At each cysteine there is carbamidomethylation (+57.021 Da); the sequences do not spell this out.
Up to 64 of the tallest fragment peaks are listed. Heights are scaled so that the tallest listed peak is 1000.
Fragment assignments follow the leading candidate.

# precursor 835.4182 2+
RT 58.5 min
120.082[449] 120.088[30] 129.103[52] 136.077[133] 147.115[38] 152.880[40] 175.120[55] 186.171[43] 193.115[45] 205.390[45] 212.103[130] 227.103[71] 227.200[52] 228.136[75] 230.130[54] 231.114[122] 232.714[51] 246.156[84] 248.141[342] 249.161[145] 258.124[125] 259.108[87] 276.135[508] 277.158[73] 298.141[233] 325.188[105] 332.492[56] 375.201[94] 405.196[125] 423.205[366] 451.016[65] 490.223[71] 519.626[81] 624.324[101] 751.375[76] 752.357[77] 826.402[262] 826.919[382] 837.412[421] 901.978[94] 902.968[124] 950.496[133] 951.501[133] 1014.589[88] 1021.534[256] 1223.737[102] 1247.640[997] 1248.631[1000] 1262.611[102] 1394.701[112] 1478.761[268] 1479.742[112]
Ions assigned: imm F = 120.082, y1 = 175.120, int. PE = 227.103, y2 = 246.156, a2 = 248.141, b2-H2O = 258.124, b2-NH3 = 259.108, b2 = 276.135, int. PEA = 298.141, y3 = 375.201, b3-H2O = 405.196, b3 = 423.205, y4 = 490.223, y11^2 = 624.324, parent-H2O^2 = 826.402, y7 = 837.412, y8 = 950.496, y8 M+1 = 951.501, y9 = 1021.534, y11 = 1247.640, y12 = 1394.701
Possible peptides:
  QFFPEAISFIDEAR [confident]
Molecular formula: C78H112N18O23 | Calculated mass: 1668.8148 Da | Precursor mass error: +4.2 ppm | Precursor neutral mass: 1668.822 Da | Residues whose order the peaks leave open: Q1-F2, P4-E5, S8-I10

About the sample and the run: The sample originates from Homo sapiens. These are HCD spectra.